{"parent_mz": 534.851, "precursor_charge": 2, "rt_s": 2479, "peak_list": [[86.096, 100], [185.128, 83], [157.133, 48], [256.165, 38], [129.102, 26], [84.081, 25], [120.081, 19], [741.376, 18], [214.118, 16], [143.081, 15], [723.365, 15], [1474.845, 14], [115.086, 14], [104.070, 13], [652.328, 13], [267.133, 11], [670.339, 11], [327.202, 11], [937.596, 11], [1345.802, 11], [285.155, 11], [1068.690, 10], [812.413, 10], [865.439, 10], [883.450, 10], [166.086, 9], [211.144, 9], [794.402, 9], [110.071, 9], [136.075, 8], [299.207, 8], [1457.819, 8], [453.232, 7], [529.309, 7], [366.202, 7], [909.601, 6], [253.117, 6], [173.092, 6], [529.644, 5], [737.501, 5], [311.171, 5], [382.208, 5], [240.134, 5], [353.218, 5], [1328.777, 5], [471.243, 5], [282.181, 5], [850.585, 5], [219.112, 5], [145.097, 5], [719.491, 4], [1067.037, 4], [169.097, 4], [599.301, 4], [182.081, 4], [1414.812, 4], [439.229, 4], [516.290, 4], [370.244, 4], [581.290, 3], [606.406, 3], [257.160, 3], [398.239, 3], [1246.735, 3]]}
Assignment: FAIHKKIVL
Match confidence: fairly confident
Monoisotopic mass: 1067.6855 Da
Bonds covered: 3 of 8
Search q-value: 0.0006
Protein match: Transformation/transcription domain-associated protein (TRRAP, Q9Y4A5)
Residues: 1894-1902
Measured neutral mass: 1067.687 Da
Residues the ladder does not order: F1-A2, H4-V8
Peak assignments: 84.081 [imm(K-NH3)]; 86.096 [imm(L/I)]; 110.071 [imm(H)]; 120.081 [imm(F)]; 219.112 [b2]; 737.501 [y6]; 850.585 [y7]; 909.601 [a8]; 937.596 [b8]; 1068.690 [precursor]

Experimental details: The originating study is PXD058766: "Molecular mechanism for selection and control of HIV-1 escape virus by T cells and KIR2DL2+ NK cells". The study's record names Homo sapiens and Human immunodeficiency virus 1. The sample: strain: CD4.221-C*12:02; material: B lymphoblastoid cells; treatment: HIV-1 NL4-3 infection; genotype: virus wild type; time: 3 days post infection; extract: HLA class I peptides (W6/32 immunoprecipitation); fraction: odd fraction pool. The experiment did not involve protease digestion of the sample. Tandem mass spectra were obtained on Q Exactive HF.